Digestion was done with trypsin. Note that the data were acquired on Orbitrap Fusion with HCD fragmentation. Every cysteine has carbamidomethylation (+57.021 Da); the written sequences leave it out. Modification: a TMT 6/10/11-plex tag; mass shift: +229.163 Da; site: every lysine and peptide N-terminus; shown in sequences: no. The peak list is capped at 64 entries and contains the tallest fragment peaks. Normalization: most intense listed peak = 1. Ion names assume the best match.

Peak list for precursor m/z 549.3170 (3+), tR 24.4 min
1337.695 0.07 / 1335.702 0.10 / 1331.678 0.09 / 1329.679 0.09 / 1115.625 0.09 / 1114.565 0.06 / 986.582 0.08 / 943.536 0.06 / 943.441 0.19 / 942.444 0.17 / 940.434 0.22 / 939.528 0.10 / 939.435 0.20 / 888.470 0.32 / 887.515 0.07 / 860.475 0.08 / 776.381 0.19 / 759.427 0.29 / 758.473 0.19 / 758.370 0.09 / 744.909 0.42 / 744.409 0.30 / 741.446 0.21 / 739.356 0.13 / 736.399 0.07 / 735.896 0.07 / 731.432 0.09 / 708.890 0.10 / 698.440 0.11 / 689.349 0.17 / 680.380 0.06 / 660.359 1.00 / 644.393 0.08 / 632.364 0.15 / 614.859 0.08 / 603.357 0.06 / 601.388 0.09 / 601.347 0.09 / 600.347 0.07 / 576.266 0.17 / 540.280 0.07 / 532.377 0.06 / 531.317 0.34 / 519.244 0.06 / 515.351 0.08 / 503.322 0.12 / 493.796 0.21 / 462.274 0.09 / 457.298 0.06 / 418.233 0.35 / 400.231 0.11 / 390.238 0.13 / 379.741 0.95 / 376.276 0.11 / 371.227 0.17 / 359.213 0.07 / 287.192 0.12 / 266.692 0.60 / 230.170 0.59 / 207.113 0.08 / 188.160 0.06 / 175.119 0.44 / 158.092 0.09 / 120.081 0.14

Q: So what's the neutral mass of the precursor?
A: 1644.929 Da, calculated as (m/z − 1.00728) × 3.

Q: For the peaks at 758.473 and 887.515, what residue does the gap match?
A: Between the peaks lies a gap of 129.042, matching glutamate (E), for which the residue mass is 129.043.

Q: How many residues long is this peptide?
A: Peptide length = 10 residues.

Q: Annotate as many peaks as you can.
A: [(158.092, "y1-NH3"), (175.119, "y1"), (230.170, "intact tag"), (266.692, "y2^2"), (287.192, "b1"), (371.227, "y4-NH3^2"), (379.741, "y4^2"), (390.238, "a2"), (418.233, "b2"), (493.796, "y6^2"), (503.322, "a3"), (515.351, "y2-NH3"), (531.317, "b3"), (532.377, "y2"), (614.859, "y8^2"), (632.364, "a4"), (644.393, "y3-NH3"), (660.359, "b4"), (680.380, "y9^2"), (731.432, "a5"), (741.446, "y4-NH3"), (758.473, "y4"), (759.427, "b5"), (860.475, "a6"), (887.515, "y5"), (888.470, "b6"), (986.582, "y6"), (1114.565, "b8"), (1115.625, "y7")]

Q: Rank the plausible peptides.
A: GMIEVEPEKR
Probability correct: 0.99